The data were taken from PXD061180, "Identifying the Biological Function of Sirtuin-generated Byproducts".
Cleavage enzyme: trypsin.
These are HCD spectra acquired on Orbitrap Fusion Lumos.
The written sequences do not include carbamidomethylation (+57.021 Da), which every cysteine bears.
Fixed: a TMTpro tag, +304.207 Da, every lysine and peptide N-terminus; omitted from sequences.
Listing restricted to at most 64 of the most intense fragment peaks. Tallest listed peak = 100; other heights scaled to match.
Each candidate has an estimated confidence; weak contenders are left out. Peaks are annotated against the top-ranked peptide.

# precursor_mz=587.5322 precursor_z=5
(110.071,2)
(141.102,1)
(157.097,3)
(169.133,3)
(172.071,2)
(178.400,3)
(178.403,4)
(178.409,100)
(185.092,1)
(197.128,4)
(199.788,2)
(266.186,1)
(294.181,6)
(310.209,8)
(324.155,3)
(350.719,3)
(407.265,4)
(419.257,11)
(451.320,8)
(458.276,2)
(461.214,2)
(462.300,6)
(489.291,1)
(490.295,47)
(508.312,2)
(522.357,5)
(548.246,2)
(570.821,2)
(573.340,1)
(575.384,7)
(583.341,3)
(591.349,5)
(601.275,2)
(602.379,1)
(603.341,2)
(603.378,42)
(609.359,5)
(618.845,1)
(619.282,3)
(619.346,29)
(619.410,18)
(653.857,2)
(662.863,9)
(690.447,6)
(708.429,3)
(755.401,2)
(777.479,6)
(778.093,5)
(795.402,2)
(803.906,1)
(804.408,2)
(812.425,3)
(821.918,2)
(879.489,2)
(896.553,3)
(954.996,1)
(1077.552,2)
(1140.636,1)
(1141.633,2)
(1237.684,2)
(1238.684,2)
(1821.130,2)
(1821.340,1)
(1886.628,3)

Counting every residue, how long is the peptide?
23 residues long.

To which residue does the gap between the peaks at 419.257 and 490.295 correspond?
Observed 71.038, residue mass 71.037, matched to alanine (A).

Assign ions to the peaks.
451.320 y1 +K
522.357 y2 +A
619.410 y3 +P
310.209 y3 2+
690.447 y4 +A
777.479 y5 +S
1140.636 y8 +PEH
570.821 y8 2+
1237.684 y9 +P
619.346 y9 2+
662.863 y10 2+ +S
755.401 y12 2+ +GQ
812.425 y13 2+ +N
419.257 b1 +N
490.295 b2 +A
603.378 b3 +L
896.553 b6 +PPV
602.379 y3-NH3
653.857 y10-H2O 2+
803.906 y13-NH3 2+
462.300 a2
575.384 a3
157.097 internal-SP-CO
169.133 internal-PV-CO
172.071 internal-NG
185.092 internal-SP
197.128 internal-PV
294.181 internal-PPV
324.155 internal-PPE
407.265 internal-LPPV
461.214 internal-PPEH
508.312 internal-PPVLT
548.246 internal-PPEHS
609.359 internal-PPVLTT
619.282 internal-PPEHSA
110.071 imm. H
804.408 y13-NH3 2+ iso1
1141.633 y8 iso1
1238.684 y9 iso1

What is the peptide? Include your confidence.
NALPPVLTTVNGQSPPEHSAPAK, probability 0.99